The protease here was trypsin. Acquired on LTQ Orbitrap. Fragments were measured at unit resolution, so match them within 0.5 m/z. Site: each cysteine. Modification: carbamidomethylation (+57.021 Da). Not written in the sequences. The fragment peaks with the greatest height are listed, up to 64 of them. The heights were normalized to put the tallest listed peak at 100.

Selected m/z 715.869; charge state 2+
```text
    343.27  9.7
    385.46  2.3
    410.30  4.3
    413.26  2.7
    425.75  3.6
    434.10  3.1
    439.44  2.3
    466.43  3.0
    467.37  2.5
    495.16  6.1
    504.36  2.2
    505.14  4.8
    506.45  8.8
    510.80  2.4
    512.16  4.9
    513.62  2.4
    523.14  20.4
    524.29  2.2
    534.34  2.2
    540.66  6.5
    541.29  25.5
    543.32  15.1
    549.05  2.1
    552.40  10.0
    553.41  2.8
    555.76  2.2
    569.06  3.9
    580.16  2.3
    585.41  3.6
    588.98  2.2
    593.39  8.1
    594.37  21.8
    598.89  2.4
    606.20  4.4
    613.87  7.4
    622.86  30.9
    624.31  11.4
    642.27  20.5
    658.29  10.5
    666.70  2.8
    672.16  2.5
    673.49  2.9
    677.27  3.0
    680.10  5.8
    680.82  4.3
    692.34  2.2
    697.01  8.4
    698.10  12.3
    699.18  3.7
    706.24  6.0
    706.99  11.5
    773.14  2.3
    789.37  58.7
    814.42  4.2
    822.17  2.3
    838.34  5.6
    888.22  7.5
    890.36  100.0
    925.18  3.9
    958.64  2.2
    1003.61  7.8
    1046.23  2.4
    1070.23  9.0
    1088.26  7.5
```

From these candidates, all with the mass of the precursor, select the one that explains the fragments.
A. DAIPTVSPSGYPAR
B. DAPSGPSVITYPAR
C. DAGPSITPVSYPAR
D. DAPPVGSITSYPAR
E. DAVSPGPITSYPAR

Pick C, DAGPSITPVSYPAR.

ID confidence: 99%
Fragment assignments:
y3	343.27
y4	506.45
y5	593.39
y6	692.34
y7	789.37
y8	890.36
y9	1003.61
y11 2+	594.37
y12 2+	622.86
y13 2+	658.29
b6	541.29
b7	642.27
b9	838.34
b5-H2O	410.30
b6-H2O	523.14
b7-H2O	624.31
precursor-H2O 2+	706.99
b6-H2O isotope	524.29